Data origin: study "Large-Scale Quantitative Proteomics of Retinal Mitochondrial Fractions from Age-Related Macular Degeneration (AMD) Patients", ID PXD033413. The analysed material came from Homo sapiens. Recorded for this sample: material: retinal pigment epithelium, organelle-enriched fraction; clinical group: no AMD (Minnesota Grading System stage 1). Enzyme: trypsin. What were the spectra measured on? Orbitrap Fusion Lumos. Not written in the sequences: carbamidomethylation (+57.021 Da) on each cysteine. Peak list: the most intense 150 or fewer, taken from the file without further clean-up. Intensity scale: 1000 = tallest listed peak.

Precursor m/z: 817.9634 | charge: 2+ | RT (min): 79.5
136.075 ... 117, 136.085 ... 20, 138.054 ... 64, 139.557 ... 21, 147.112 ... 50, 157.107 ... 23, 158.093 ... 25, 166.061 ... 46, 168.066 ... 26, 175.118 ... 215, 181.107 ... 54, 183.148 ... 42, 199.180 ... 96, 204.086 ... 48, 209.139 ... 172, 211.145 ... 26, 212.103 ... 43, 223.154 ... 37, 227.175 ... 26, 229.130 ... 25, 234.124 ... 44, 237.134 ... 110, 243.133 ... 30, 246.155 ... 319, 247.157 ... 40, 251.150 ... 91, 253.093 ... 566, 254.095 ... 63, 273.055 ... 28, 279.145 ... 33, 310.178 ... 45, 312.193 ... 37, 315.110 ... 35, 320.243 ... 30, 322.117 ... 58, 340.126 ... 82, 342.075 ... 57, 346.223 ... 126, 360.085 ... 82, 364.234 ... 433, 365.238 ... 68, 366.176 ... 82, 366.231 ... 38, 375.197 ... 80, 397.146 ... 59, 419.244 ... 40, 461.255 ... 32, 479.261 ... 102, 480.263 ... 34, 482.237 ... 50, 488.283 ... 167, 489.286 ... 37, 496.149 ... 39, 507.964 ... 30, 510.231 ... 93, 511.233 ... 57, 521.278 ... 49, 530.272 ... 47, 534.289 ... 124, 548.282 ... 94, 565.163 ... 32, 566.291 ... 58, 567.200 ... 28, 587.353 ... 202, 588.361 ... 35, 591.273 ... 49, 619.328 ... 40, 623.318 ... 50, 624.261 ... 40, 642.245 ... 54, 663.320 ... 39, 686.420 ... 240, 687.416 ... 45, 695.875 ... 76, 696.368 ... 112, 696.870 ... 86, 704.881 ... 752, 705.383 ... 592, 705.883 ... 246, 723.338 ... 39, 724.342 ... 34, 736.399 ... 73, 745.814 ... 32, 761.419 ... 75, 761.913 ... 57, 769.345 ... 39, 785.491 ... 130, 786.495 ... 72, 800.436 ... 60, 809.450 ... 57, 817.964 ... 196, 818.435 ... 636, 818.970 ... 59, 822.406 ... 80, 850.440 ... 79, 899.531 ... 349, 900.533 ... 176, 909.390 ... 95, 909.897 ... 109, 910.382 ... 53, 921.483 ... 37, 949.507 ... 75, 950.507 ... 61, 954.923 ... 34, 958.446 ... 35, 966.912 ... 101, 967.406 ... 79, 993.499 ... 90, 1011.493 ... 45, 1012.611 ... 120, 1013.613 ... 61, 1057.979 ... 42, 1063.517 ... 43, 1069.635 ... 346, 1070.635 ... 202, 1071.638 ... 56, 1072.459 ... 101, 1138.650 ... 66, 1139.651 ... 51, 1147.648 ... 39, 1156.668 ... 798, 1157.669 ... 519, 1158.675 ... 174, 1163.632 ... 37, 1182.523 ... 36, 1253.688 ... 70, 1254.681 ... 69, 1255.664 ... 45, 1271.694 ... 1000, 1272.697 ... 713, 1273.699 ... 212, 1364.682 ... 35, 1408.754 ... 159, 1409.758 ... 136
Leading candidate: LLHDSGLNVVVLEAR
How sure: 0.99
Modified residues: none
Formula: C72H123N21O22
Theoretical neutral mass: 1633.9152 Da
Bonds covered: 14 of 14
Species: Homo sapiens
Measured neutral mass: 1633.912 Da
Stretches of unproven order: none
Peak annotations:
ion	m/z
y12+	1271.694
y11+	1156.668
y13++	704.881
y12+ M+1	1272.697
y13++ M+1	705.383
int HD	253.093
y11+ M+1	1157.669
b3+	364.234
y8+	899.531
y10+	1069.635
y2+	246.155
y13++ M+2	705.883
y6+	686.420
y1+	175.118
y12+ M+2	1273.699
y5+	587.353
y10+ M+1	1070.635
prec++	817.964
y8+ M+1	900.533
y11+ M+2	1158.675
y4+	488.283
y13+	1408.754
y13+ M+1	1409.758
y7+	785.491
b3-H2O+	346.223
y9+	1012.611
y13-NH3++	696.368
b4+	479.261
a2+	199.180
b5-H2O+	548.282
int LH	251.150
y13-NH3++ M+1	696.870
int LHD	366.176
int HDS	340.126
y3+	375.197
b8+	850.440
y13-H2O++	695.875
y14++	761.419
b9+	949.507
b7+	736.399
y7+ M+1	786.495
y12-H2O+	1253.688
y12-H2O+ M+1	1254.681
b3+ M+1	365.238
y11-H2O+	1138.650
int HD M+1	254.095
b9+ M+1	950.507
y9+ M+1	1013.613
int HDSG	397.146
b5+	566.291
prec-NH3++	809.450
y10+ M+2	1071.638
y11-H2O+ M+1	1139.651
b6+	623.318
y2+ M+1	247.157
b11+	1147.648
int LH-CO	223.154
y4+ M+1	489.286
y5+ M+1	588.361
b4+ M+1	480.263
b4-H2O+	461.255
int LE	243.133
b2+	227.175
y1-NH3+	158.093
y2-NH3+	229.130
y1-H2O+	157.107